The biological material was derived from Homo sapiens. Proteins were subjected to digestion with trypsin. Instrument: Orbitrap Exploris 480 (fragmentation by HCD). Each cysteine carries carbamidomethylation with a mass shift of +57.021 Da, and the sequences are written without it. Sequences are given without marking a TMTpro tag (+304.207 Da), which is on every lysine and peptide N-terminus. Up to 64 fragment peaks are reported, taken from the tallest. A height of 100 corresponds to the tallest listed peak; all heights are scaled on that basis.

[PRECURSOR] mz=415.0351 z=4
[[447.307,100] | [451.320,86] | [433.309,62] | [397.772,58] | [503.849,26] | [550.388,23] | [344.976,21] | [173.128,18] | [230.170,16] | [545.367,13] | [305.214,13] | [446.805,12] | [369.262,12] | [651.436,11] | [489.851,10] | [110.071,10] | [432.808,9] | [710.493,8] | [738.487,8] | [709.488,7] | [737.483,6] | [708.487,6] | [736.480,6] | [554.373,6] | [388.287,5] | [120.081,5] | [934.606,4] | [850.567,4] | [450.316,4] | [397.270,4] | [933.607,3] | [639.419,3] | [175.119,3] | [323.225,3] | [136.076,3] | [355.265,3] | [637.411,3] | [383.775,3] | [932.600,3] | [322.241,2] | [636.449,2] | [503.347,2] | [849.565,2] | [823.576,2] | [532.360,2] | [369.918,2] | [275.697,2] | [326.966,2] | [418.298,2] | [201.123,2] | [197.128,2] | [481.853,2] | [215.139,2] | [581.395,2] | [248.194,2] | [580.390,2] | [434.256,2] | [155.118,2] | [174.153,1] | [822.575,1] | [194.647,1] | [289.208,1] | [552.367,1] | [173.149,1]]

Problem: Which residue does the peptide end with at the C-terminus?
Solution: Lysine (K)

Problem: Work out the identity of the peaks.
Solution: {"447.307": "b3(2+)", "451.320": "y1", "433.309": "y1-18", "397.772": "b2(2+)", "503.849": "b4(2+)", "550.388": "y2", "173.128": "internal-TV-28", "545.367": "b5-18(2+)", "305.214": "tag ion", "369.262": "b1(2+)", "651.436": "y3", "554.373": "b5(2+)", "275.697": "y2(2+)", "201.123": "internal-TV", "197.128": "internal-IT-18", "215.139": "internal-IT"}

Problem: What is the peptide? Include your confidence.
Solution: KGVITVK (99%)